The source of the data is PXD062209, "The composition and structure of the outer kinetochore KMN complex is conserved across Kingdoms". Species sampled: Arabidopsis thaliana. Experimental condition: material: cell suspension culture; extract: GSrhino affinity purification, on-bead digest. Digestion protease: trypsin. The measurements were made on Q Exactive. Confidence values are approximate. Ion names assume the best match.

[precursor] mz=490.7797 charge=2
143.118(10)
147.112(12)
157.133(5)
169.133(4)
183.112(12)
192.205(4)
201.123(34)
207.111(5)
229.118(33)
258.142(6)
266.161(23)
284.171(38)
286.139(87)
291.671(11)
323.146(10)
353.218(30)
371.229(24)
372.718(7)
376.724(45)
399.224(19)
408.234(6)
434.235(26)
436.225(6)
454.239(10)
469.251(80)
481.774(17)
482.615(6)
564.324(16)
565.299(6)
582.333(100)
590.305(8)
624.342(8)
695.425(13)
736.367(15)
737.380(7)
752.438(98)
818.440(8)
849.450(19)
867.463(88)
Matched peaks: 147.11: y1+ +K, 284.17: y2+ +H, 469.25: y4+ +GQ, 582.33: y5+ +L, 291.67: y5++, 695.43: y6+ +L, 752.44: y7+ +G, 376.72: y7++, 867.46: y8+ +D, 434.24: y8++, 229.12: b2+ +LD, 286.14: b3+ +G, 399.22: b4+ +L, 266.16: y2-H2O+, 849.45: y8-H2O+, 201.12: a2+, 258.14: a3+, 371.23: a4+, 481.77: p-H2O++, 323.15: GQH internal, 436.23: LGQH internal
Assignment: LDGLLGQHK
Match confidence: 99%
Could also be: none
Elemental formula: C43H73N13O13
Backbone bonds with an ion: 7 of 8
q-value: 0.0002
Observed mass: 979.545 Da
Order taken from the database: G6-Q7